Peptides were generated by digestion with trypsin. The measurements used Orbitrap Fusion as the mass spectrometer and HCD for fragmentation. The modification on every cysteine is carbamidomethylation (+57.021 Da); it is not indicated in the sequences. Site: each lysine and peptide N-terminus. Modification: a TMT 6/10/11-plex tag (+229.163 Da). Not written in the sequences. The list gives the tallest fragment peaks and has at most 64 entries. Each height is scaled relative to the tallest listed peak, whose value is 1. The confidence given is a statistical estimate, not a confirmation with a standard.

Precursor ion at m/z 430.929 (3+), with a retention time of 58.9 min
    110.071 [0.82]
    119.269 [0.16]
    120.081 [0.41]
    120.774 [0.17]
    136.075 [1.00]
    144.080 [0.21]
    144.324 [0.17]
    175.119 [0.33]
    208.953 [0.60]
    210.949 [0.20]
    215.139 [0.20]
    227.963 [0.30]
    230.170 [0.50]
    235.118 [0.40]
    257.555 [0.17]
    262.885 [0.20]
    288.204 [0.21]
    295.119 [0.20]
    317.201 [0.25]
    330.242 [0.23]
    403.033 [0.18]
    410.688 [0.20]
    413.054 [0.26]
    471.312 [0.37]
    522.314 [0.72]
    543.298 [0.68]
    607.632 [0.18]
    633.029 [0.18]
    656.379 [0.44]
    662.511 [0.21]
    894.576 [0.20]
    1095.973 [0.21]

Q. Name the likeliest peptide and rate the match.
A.
* SPELIPHLR: secure, 99%

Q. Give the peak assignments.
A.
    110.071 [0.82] [Imm-H]
    119.269 [0.16] [?]
    120.081 [0.41] [?]
    120.774 [0.17] [?]
    136.075 [1.00] [?]
    144.080 [0.21] [?]
    144.324 [0.17] [?]
    175.119 [0.33] [y1]
    208.953 [0.60] [?]
    210.949 [0.20] [?]
    215.139 [0.20] [?]
    227.963 [0.30] [?]
    230.170 [0.50] [cleaved tag]
    235.118 [0.40] [?]
    257.555 [0.17] [?]
    262.885 [0.20] [?]
    288.204 [0.21] [y2]
    295.119 [0.20] [?]
    317.201 [0.25] [b1]
    330.242 [0.23] [?]
    403.033 [0.18] [?]
    410.688 [0.20] [?]
    413.054 [0.26] [?]
    471.312 [0.37] [?]
    522.314 [0.72] [y4]
    543.298 [0.68] [b3]
    607.632 [0.18] [?]
    633.029 [0.18] [?]
    656.379 [0.44] [b4]
    662.511 [0.21] [?]
    894.576 [0.20] [?]
    1095.973 [0.21] [?]

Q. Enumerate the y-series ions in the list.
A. y1, y2 and y4.

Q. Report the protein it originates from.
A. protein O-GlcNAcase (Oga, Q9VDC9), residues 257 to 265.